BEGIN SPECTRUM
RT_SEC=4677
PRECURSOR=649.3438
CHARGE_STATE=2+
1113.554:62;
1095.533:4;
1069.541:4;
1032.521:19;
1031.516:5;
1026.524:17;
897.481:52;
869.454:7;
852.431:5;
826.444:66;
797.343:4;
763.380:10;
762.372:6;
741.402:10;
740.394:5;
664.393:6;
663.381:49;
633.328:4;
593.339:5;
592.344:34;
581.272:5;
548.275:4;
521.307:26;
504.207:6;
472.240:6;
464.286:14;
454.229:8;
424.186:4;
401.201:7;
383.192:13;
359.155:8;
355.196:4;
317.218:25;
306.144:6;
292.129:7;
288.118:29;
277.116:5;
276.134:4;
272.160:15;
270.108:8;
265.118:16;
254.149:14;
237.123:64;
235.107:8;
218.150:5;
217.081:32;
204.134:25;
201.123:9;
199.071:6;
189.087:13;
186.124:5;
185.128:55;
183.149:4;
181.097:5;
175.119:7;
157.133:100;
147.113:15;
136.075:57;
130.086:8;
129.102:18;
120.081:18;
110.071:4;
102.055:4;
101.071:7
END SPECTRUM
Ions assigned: 147.113 -> y(1) +K; 204.134 -> y(2) +G; 317.218 -> y(3) +L; 464.286 -> y(4) +F; 521.307 -> y(5) +G; 592.344 -> y(6) +A; 663.381 -> y(7) +A; 826.444 -> y(8) +Y; 897.481 -> y(9) +A; 1026.524 -> y(10) +E; 1113.554 -> y(11) +S; 185.128 -> b(2) +AL; 272.160 -> b(3) +S; 401.201 -> b(4) +E; 472.240 -> b(5) +A; 129.102 -> y(1)-18; 130.086 -> y(1)-17; 186.124 -> y(2)-18; 548.275 -> y(11)-18^2; 254.149 -> b(3)-18; 383.192 -> b(4)-18; 454.229 -> b(5)-18; 157.133 -> a(2); 189.087 -> SE-28 internal; 199.071 -> SE-18 internal; 201.123 -> LS internal; 217.081 -> SE internal; 235.107 -> AY internal; 270.108 -> SEA-18 internal; 276.134 -> AGF internal; 288.118 -> SEA internal; 306.144 -> AYA internal; 102.055 -> imm. E; 120.081 -> imm. F; 136.075 -> imm. Y
Possible sequences: {"ALSEAYAAGFLGK": "99%"}
PTMs: none | Backbone bonds with an ion: 11 of 12 | Observed mass: 1296.673 Da

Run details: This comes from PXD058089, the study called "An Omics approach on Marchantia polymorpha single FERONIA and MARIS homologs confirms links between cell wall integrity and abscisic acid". Biological source: Marchantia polymorpha. Conditions of this sample: run type: fraction series; material: thallus with rhizoids; pooled conditions: Tak-1, Tak-2, Mpfer-1, Mpmri-1; extract: strong cation exchange fractionation; fraction: SCX fraction 8. The sample was digested using trypsin. Instrument used: Q Exactive Plus. Fragmentation used: HCD.